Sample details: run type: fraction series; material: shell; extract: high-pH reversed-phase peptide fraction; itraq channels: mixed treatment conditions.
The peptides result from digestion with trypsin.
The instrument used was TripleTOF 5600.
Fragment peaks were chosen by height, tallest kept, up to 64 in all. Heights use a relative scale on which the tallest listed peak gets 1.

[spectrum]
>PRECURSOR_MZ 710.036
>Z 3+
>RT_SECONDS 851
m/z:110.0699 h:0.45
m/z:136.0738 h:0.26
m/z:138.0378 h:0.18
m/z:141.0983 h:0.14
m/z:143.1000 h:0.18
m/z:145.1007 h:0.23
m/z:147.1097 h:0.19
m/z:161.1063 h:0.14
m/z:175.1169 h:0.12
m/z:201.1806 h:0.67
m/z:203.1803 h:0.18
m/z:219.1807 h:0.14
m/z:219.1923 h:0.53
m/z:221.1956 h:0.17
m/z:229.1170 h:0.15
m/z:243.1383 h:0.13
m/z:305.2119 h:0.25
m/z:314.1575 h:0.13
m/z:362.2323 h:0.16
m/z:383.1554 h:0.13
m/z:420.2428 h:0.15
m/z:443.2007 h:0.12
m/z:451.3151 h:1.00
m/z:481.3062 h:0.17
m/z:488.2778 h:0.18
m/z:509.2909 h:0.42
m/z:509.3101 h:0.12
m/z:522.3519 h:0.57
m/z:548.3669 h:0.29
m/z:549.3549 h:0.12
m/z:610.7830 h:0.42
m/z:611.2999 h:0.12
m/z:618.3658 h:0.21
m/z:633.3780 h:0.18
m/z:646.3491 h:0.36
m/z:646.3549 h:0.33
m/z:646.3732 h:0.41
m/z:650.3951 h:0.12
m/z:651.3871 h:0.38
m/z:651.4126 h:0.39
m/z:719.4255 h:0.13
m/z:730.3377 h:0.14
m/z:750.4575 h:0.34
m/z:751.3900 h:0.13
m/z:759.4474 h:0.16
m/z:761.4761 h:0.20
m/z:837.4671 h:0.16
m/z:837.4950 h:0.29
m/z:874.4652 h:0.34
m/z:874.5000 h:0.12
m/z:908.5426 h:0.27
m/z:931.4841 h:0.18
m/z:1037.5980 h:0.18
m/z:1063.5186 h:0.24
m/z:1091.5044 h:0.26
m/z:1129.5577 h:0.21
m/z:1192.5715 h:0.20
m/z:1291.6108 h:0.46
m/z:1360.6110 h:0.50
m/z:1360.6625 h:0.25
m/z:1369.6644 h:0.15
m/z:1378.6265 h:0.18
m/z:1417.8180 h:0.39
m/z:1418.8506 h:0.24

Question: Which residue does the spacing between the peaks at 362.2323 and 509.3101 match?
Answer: The spacing comes out at 147.0778. That corresponds to phenylalanine (F), residue mass 147.0684.

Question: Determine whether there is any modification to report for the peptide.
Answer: Yes, it bears an iTRAQ 8-plex tag on the N-terminus, carbamidomethylation on C7 and an iTRAQ 8-plex tag on K14.

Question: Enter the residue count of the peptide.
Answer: 14 residues in total.

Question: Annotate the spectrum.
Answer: 451.3151 is y1 | 522.3519 is y2 | 1360.6110 is b10-H2O | 1291.6108 is b9 | 110.0699 is Imm-H | 610.7830 is b8++ | 651.3871 is y3 | 750.4575 is y4 | 874.4652 is b5 | 646.3549 is b3 | 837.4950 is y5 | 908.5426 is y6 | 1091.5044 is b7 | 305.2119 is tag ion | 1063.5186 is a7 | 618.3658 is a3 | 1378.6265 is b10 | 1037.5980 is y7 | 931.4841 is b6 | 633.3780 is y3-H2O | 481.3062 is a2 | 759.4474 is b4 | 362.2323 is b1 | 229.1170 is internal ID | 1369.6644 is y10 | 730.3377 is b11-H2O++ | 509.3101 is b2

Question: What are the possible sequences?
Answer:
#1 [iTRAQ8plex]-GFHIDGC[Carbamidomethyl]EASVEAK[iTRAQ8plex] 99%

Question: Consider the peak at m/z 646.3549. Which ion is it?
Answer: m/z 646.3549 is due to b3, that is, the first 3 residues (GFH), charge 1+.